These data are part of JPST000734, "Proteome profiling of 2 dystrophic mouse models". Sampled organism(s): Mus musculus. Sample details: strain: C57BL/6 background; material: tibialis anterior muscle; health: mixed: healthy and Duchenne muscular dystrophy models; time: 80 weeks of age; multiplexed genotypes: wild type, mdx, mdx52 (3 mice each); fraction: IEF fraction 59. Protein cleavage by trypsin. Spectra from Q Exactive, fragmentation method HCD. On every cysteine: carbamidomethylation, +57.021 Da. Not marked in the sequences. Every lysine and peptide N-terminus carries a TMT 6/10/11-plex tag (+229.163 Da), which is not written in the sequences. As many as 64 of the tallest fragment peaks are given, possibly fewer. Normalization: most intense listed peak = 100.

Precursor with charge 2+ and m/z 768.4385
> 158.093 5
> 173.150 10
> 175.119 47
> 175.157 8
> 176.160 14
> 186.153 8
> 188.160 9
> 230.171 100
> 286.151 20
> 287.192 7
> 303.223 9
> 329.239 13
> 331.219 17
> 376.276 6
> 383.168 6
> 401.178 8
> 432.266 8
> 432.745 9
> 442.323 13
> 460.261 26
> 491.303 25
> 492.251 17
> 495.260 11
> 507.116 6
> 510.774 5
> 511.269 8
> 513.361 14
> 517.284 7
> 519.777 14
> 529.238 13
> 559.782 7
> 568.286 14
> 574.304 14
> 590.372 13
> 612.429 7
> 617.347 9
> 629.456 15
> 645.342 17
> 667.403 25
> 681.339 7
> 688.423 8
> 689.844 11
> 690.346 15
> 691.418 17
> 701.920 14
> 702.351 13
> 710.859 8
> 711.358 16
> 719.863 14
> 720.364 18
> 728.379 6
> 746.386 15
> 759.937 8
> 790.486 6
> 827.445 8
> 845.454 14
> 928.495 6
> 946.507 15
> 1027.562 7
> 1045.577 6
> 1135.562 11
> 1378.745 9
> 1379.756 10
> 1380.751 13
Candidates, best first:
1. TEGGATVTVKD: 0.99
PTMs: only the fixed ones
Mass error: +1.1 ppm
Share of listed intensity explained: 42%
Bond coverage: 10 of 10
From protein: Myosin-4 (Myh4, Q5SX39)
Position in protein: 64-74
Species: Mus musculus
Measured neutral mass: 1534.862 Da
Order not shown by the fragments: none
Peak assignments:
ion	m/z
y2	491.303
y3	590.372
y4	691.418
y5	790.486
b1	331.219
b2	460.261
b3	517.284
b4	574.304
b5	645.342
b6	746.386
b7	845.454
b8	946.507
b9	1045.577
b10^2+	701.920
b6-H2O	728.379
b7-H2O	827.445
b8-H2O	928.495
b9-H2O	1027.562
a1	303.223
a2	432.266
a5	617.347
tag ion	230.171